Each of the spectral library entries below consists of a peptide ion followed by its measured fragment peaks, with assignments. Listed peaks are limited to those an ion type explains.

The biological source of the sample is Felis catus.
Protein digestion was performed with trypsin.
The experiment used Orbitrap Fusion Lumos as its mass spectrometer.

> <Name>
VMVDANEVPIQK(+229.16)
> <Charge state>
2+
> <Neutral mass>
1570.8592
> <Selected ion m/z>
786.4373
104.052 [3] "immonium M"
186.086 [3] "internal-AN"
187.071 [3] "internal-DA"
203.121 [15] "a2"
211.144 [3] "internal-PI"
230.170 [23] "intact tag"
231.115 [20] "b2"
244.091 [6] "internal-NE"
286.138 [6] "internal-VDA"
301.113 [6] "internal-DAN"
343.161 [7] "internal-NEV"
346.143 [4] "internal-MVD"
376.275 [23] "y1"
400.183 [5] "internal-VDAN"
417.181 [4] "internal-MVDA"
430.157 [7] "internal-DANE"
445.211 [4] "b4"
487.306 [5] "y2-NH3"
504.333 [17] "y2"
617.416 [5] "y3"
714.469 [100] "y4"
759.326 [3] "b7"
813.537 [10] "y5"
942.576 [4] "y6"
943.586 [4] "y6 isotope"
1056.621 [4] "y7"
1057.620 [5] "y7 isotope"
END
How sure: 99%

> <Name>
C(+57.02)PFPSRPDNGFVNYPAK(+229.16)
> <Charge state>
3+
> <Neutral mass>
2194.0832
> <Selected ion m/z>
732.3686
120.081 [18] "immonium F"
133.043 [6] "a1"
136.076 [16] "immonium Y"
214.119 [5] "internal-VN"
217.134 [5] "internal-PF-CO"
230.095 [4] "a2"
230.170 [18] "intact tag"
245.128 [4] "internal-PF"
258.091 [6] "b2"
272.687 [20] "y3^2"
354.218 [4] "y4^2"
376.276 [31] "y1"
405.160 [30] "b3"
447.313 [25] "y2"
544.366 [100] "y3"
553.275 [4] "internal-PSRPD"
564.749 [10] "b10^2"
638.283 [7] "b11^2"
707.430 [16] "y4"
735.833 [4] "b13-H2O^2"
744.840 [7] "b13^2"
821.472 [12] "y5"
887.463 [9] "y14-NH3^2"
895.974 [24] "y14^2"
920.537 [4] "y6"
957.427 [6] "b8"
969.507 [5] "y15^2"
1111.463 [7] "b10-NH3"
1128.488 [9] "b10"
1247.564 [13] "a11"
1258.531 [5] "b11-NH3"
1275.559 [14] "b11"
1346.628 [8] "a12"
1374.623 [4] "b12"
1488.662 [6] "b13"
END
How sure: 99%

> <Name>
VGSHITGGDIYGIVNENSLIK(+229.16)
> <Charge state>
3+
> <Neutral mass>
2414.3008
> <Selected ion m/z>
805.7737
110.071 [17] "immonium H"
136.075 [40] "immonium Y"
214.118 [8] "internal-VN"
221.092 [5] "internal-YG"
226.082 [8] "internal-NE-H2O"
230.170 [35] "intact tag"
244.092 [13] "internal-NE"
315.166 [5] "internal-NSL"
353.193 [6] "a4"
376.275 [100] "y1"
381.188 [15] "b4"
395.204 [5] "internal-GSHI"
412.699 [5] "b9^2"
445.168 [5] "internal-NENS"
466.277 [14] "a5"
489.359 [97] "y2"
494.272 [29] "b5"
579.282 [10] "b12^2"
595.319 [10] "b6"
602.443 [36] "y3"
652.339 [6] "b7"
671.464 [5] "y4-H2O"
689.475 [41] "y4"
709.361 [7] "b8"
786.492 [11] "y5-NH3"
803.517 [40] "y5"
824.387 [63] "b9"
909.477 [10] "a10"
914.547 [5] "y6-H2O"
915.541 [7] "y6-NH3"
919.463 [6] "b10-H2O"
932.560 [17] "y6"
937.472 [48] "b10"
1029.578 [14] "y7-NH3"
1046.600 [36] "y7"
1082.529 [5] "b11-H2O"
1100.535 [17] "b11"
1128.642 [9] "y8-NH3"
1139.550 [7] "b12-H2O"
1145.666 [11] "y8"
1157.555 [87] "b12"
1242.643 [6] "a13"
1270.638 [21] "b13"
1369.704 [9] "b14"
END
How sure: 99%